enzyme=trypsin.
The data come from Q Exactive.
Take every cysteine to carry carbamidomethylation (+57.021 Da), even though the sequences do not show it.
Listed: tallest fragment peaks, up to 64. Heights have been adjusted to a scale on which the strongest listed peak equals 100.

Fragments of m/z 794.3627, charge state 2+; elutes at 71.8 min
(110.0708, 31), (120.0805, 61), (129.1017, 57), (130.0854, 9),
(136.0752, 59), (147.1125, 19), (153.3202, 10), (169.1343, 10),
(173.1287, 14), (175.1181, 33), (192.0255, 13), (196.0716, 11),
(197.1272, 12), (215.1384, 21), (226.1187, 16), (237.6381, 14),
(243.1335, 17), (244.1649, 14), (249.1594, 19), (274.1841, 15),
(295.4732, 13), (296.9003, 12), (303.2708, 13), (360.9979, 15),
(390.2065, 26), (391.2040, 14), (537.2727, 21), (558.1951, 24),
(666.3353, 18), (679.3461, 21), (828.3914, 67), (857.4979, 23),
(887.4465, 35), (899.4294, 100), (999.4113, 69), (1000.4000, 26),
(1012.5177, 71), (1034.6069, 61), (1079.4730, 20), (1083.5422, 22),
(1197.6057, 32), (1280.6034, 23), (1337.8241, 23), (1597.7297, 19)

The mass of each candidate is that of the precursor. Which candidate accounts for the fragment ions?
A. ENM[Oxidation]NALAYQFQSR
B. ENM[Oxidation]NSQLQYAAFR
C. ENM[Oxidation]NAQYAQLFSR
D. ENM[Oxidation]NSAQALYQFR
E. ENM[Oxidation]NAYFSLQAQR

(A)
Number of matched b and y ions: 8 for A, 3 for B, 4 for C, 3 for D and 4 for E.

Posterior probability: 0.99
Ion assignments: Imm-F = 120.0805, Imm-Y = 136.0752, y1 = 175.1181, y3 = 390.2065, y4 = 537.2727, b5-H2O = 558.1951, y6 = 828.3914, y7 = 899.4294, y8 = 1012.5177, y9 = 1083.5422, y10 = 1197.6057